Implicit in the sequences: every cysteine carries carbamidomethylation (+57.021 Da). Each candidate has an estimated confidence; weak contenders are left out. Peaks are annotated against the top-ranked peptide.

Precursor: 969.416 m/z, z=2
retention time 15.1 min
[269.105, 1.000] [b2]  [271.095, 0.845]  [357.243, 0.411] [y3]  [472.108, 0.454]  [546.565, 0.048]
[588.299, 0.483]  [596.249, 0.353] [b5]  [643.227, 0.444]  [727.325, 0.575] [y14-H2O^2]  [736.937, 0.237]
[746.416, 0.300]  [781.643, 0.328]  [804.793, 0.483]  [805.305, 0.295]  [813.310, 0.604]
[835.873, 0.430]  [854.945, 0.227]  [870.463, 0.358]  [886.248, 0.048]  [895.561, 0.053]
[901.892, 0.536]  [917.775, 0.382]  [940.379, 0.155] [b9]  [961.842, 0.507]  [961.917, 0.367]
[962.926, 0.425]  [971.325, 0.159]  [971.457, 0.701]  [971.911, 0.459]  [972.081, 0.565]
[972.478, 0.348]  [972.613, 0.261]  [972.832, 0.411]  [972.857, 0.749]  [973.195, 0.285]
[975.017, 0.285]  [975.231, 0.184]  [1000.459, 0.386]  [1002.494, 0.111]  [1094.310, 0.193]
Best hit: HMPTEESGAPQEGDDLPK
Estimated confidence: unlikely
Alternatives: -
Observed mass: 1936.817 Da

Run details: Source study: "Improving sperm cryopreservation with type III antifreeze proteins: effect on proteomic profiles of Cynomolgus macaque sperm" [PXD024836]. The sample: organism: Macaca fascicularis; material: sperm. For digestion, trypsin was used. Mass spectrometer used: timsTOF Pro.